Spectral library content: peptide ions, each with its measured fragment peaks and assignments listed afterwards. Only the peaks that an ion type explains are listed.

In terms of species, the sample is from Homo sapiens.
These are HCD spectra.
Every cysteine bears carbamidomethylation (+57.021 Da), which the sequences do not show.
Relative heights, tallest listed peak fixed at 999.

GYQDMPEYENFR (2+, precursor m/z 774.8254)
120.081 31 immonium F
136.076 111 immonium Y
175.119 79 y1
193.097 190 a2
221.092 90 b2
227.103 31 int(PE)
244.093 194 int(QD)
322.186 17 y2
349.151 47 b3
375.132 30 int(QDM)
407.155 18 int(YQD)
436.232 50 y3
464.178 131 b4
477.720 58 y7²⁺
565.275 41 y4
595.221 35 b5
655.774 57 y10-H2O²⁺
728.334 101 y5
857.379 47 y6
954.431 999 y7
1085.473 162 y8
1200.499 152 y9
1311.538 16 y10-NH3
1328.552 17 y10
Probability correct: 0.99

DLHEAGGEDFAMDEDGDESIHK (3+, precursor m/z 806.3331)
201.123 215 a2
229.118 241 b2
245.077 90 int(ED)
266.161 90 y2-H2O
284.172 245 y2
366.176 317 b3
453.685 64 b9-H2O²⁺
462.688 64 b9²⁺
463.189 67 b9²⁺ M+1
484.284 135 y4
495.221 207 b4
536.218 186 b10²⁺
566.260 144 b5
571.741 77 b11²⁺
613.328 178 y5
638.264 156 y11²⁺
785.376 346 y7
809.336 240 b8
900.402 353 y8
924.370 999 b9
1011.425 174 y9-H2O
1029.456 286 y9
1043.435 84 a10
1071.444 432 b10
1142.475 728 b11
1144.467 749 y10
1257.514 67 y11-H2O
1275.518 478 y11
1346.528 77 y12
Probability correct: 0.99